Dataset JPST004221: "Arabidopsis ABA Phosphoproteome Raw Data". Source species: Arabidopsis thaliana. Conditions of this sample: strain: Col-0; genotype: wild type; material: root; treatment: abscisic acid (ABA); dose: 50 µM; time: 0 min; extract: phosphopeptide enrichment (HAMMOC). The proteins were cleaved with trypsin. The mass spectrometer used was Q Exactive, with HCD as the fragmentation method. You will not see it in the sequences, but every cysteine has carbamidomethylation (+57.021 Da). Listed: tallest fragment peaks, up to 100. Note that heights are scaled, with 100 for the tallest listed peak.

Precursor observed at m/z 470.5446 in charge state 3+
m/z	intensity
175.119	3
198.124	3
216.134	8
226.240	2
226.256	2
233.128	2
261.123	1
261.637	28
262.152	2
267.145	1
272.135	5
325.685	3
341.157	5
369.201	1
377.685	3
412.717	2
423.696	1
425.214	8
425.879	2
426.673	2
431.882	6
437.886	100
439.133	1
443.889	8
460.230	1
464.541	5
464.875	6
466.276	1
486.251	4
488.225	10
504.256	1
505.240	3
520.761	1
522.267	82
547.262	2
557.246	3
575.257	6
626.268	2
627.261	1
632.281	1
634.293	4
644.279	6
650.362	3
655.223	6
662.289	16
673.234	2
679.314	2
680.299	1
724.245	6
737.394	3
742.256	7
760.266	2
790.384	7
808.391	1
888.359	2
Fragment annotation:
| m/z | ion |
|---|---|
| 175.119 | y1 +R |
| 262.152 | y2 +S |
| 425.214 | y3 +Y |
| 522.267 | y4 +P |
| 261.637 | y4²⁺ |
| 650.362 | y5 +K |
| 325.685 | y5²⁺ |
| 737.394 | y6 +S |
| 369.201 | y6²⁺ |
| 412.717 | y7²⁺ +S |
| 486.251 | y8²⁺ +F |
| 627.261 | y10²⁺ +DS(ph) |
| 272.135 | b2 +RD |
| 439.133 | b3 +S(ph) |
| 673.234 | b5 +FS |
| 760.266 | b6 +S |
| 888.359 | b7 +K |
| 504.256 | y4-H2O |
| 505.240 | y4-NH3 |
| 520.761 | y9-H3PO4²⁺ |
| 341.157 | b3-H3PO4 |
| 488.225 | b4-H3PO4 |
| 575.257 | b5-H3PO4 |
| 655.223 | b5-H2O |
| 662.289 | b6-H3PO4 |
| 742.256 | b6-H2O |
| 790.384 | b7-H3PO4 |
| 437.886 | precursor-H3PO4³⁺ |
| 464.541 | precursor-H2O³⁺ |
| 464.875 | precursor-NH3³⁺ |
| 198.124 | SK-H2O internal |
| 216.134 | SK internal |
| 233.128 | PY-CO internal |
| 261.123 | PY internal |
Assignment: RDS(ph)FSSKPYSR (99%)
Molecular formula: C57H89N18O22P | Calculated monoisotopic mass: 1408.6136 Da | Matched intensity: 85% | Cleavages seen: 10 of 10